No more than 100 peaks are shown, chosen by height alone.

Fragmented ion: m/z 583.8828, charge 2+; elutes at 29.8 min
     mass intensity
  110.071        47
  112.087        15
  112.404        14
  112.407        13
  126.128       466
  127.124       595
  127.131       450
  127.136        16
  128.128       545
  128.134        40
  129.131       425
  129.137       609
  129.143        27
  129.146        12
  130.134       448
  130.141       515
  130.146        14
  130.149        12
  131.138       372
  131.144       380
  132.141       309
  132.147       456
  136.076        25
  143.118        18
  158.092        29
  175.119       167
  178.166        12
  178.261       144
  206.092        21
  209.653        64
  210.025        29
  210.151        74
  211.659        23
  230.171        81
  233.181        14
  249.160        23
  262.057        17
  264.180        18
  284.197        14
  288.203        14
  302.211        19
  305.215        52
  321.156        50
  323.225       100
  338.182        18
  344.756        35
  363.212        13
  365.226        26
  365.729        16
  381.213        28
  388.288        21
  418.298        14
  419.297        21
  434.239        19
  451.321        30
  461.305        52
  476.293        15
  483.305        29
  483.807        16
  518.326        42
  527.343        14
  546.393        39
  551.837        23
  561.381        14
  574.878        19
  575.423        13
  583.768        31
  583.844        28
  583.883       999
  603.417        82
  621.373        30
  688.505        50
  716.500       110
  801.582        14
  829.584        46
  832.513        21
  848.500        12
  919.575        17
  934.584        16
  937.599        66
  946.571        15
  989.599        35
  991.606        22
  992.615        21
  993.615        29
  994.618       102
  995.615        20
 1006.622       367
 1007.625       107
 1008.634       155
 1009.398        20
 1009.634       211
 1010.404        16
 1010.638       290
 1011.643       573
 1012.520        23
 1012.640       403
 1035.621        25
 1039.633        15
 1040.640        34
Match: IK(tmtpro)GILYR - very high, 99%
Mass error: +0.2 ppm
Explained intensity: 66%
Bond coverage: 6 of 6
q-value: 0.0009
Taxon: Mus musculus
Precursor neutral mass: 1165.751 Da
Residues whose order the peaks leave open: none
Fragment annotation: 583.883 prec++ | 129.137 reporter | 127.124 reporter | 128.128 reporter | 130.141 reporter | 126.128 reporter | 132.147 reporter | 127.131 reporter | 130.134 reporter | 129.131 reporter | 131.144 reporter | 131.138 reporter | 132.141 reporter | 175.119 y1 | 716.500 b4 | 603.417 b3 | 305.215 intact tag | 321.156 y2-NH3 | 688.505 a4 | 829.584 b5 | 128.134 reporter | 546.393 b2 | 621.373 y5 | 158.092 y1-NH3 | 129.143 reporter | 136.076 Y immonium | 434.239 y3-NH3 | 574.878 prec-H2O++ | 338.182 y2 | 127.136 reporter | 112.087 R-NH3 immonium | 130.146 reporter | 527.343 y6++ | 575.423 a3 | 129.146 reporter

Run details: Organism of origin: Mus musculus. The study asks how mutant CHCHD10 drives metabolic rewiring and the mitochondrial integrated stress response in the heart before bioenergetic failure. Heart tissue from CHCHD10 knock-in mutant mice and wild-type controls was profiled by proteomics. Digestion of the proteins employed trypsin. The instrument in this experiment was Orbitrap Fusion Lumos; ions were fragmented by HCD.